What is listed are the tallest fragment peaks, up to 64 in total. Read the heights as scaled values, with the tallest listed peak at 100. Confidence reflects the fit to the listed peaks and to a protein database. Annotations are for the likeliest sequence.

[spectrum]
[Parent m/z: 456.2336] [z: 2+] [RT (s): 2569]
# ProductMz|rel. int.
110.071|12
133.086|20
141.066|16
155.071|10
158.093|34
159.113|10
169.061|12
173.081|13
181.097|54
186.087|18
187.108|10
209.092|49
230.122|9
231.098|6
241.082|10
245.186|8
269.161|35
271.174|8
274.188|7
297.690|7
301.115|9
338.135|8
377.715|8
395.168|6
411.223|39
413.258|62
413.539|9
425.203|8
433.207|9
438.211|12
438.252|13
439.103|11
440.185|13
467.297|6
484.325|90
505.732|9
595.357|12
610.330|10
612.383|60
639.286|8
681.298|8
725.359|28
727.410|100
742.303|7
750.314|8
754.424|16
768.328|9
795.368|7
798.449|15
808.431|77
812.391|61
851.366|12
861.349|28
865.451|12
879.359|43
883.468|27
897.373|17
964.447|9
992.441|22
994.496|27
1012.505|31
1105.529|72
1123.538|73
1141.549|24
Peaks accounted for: 269.161 [y2] | 610.330 [y5] | 725.359 [y6] | 812.391 [y7] | 187.108 [b2] | 795.368 [y7-NH3] | 159.113 [a2] | 110.071 [imm(H)]
Proposed sequence: VSDNQVHL (90%)
Calculated monoisotopic mass: 910.4508 Da
Mass error: +2.0 ppm
Bond coverage: 4 of 7
Protein: Telomere-associated protein RIF1 (RIF1, Q5UIP0)
Organism: Homo sapiens
Order not fixed by the main ion series: N4-V6, H7-L8
Probably co-isolated: EPEEESERHIL (3+), giving 245.186 [y2] | 754.424 [y6] | 883.468 [y7] | 1012.505 [y8] | 1141.549 [y9]

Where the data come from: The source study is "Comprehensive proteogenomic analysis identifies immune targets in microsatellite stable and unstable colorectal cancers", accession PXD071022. Source organism: Homo sapiens. Experimental condition: material: primary tumor tissue (rectum); clinical group: rectum adenocarcinoma; extract: HLA class I peptides (W6/32 immunoprecipitation). Was there a digestion step? No, the peptides were measured without protease treatment. Tandem mass spectra were obtained on Orbitrap Ascend.